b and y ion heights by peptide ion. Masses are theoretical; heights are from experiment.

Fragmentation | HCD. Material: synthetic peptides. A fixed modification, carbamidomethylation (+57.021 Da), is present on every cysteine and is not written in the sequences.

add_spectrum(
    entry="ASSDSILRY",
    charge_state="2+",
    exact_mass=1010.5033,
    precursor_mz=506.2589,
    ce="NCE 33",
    peak_mz=[940.473,853.441,830.437,766.409,651.382,564.350,451.266,448.167,361.135,338.182,182.081,159.076],
    rel=[27,100,3,57,85,29,54,2,3,20,8,32],
    ion=["y8","y7","b8","y6","y5","y4","y3","b5","b4","y2","y1","b2"]
)

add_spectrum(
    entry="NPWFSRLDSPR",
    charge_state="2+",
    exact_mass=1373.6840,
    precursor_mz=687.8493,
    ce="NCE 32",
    peak_mz=[1260.648,1200.580,1163.596,1103.527,1016.495,977.516,901.468,830.448,788.384,632.283,630.828,600.793,587.315,582.301,552.267,545.251,508.751,489.262,474.231,451.238,415.728,398.182,394.696,359.204,272.172,212.103,175.119],
    rel=[31,9,78,33,69,18,47,6,32,16,59,4,24,6,5,5,37,2,27,31,1,12,10,100,100,50,62],
    ion=["y10","b10","y9","b9","b8","y8","b7","y7","b6","b5","y10^2","b10^2","y5","y9^2","b9^2","b4","b8^2","y8^2","y4","b7^2","y7^2","b3","b6^2","y3","y2","b2","y1"]
)

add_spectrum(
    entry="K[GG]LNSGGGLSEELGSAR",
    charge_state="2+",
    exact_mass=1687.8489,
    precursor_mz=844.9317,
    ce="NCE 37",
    peak_mz=[1446.718,1333.634,1219.591,1132.559,1075.538,1018.516,961.495,848.411,761.379,632.336,614.326,503.294,470.272,390.210,356.229,246.156,175.119],
    rel=[17,100,51,54,28,15,12,29,15,22,7,35,11,18,21,7,36],
    ion=["y15","y14","y13","y12","y11","y10","y9","y8","y7","y6","b5","y5","b3","y4","b2","y2","y1"]
)

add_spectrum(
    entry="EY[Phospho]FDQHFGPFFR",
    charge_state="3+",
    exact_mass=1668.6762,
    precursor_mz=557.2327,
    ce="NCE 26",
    peak_mz=[770.824,770.398,649.309,635.175,623.330,575.775,566.309,518.262,454.232,450.650,373.080,322.187,283.658,175.119],
    rel=[19,76,81,10,100,65,38,32,33,14,15,4,12,15],
    ion=["y11^2","y6","y10^2","b4","y5","y9^2","y4","y8^2","y7^2","b6^2","b2","y2","y4^2","y1"]
)

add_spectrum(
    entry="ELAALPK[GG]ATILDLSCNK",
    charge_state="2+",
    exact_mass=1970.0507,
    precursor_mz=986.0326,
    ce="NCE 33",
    peak_mz=[1586.857,1473.773,1376.720,1134.582,1063.545,962.498,849.413,793.932,737.390,736.329,621.302,595.345,508.218,498.292,421.186,385.208,314.171,261.156,243.134,147.113],
    rel=[8,81,6,24,18,11,16,14,100,12,13,2,12,5,8,41,34,8,13,3],
    ion=["y13","y12","y11","y10","y9","y8","y7","y13^2","y12^2","y6","y5","b6","y4","b5","y3","b4","b3","y2","b2","y1"]
)

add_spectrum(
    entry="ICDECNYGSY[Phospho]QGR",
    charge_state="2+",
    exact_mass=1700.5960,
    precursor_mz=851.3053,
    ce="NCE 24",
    peak_mz=[1428.489,1184.419,1024.388,955.328,910.345,794.763,747.282,690.261,518.192,389.149,360.199,274.122,232.140,175.119],
    rel=[56,17,36,28,37,34,100,10,15,15,14,47,25,11],
    ion=["y11","y9","y8","b7","y7","y12^2","y6","y5","b4","b3","y3","b2","y2","y1"]
)

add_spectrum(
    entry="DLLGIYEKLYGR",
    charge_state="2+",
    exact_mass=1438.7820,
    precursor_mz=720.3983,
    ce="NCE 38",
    peak_mz=[1211.678,1098.594,1041.573,928.489,765.425,636.383,606.343,549.801,521.290,512.308,508.288,464.748,399.224,395.204,383.216,342.202,232.140,229.118,175.119],
    rel=[21,86,18,100,40,54,12,18,7,3,34,19,51,28,1,21,14,93,14],
    ion=["y10","y9","y8","y7","y6","y5","y10^2","y9^2","y8^2","b5","y4","y7^2","b4","y3","y6^2","b3","y2","b2","y1"]
)

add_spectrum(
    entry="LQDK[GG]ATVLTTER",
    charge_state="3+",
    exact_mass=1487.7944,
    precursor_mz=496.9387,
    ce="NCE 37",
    peak_mz=[890.494,819.457,771.400,718.409,670.352,619.341,506.257,405.209,357.177,304.162,242.150,175.119],
    rel=[11,15,8,23,6,90,100,28,4,8,14,32],
    ion=["y8","y7","b6","y6","b5","y5","y4","y3","b3","y2","b2","y1"]
)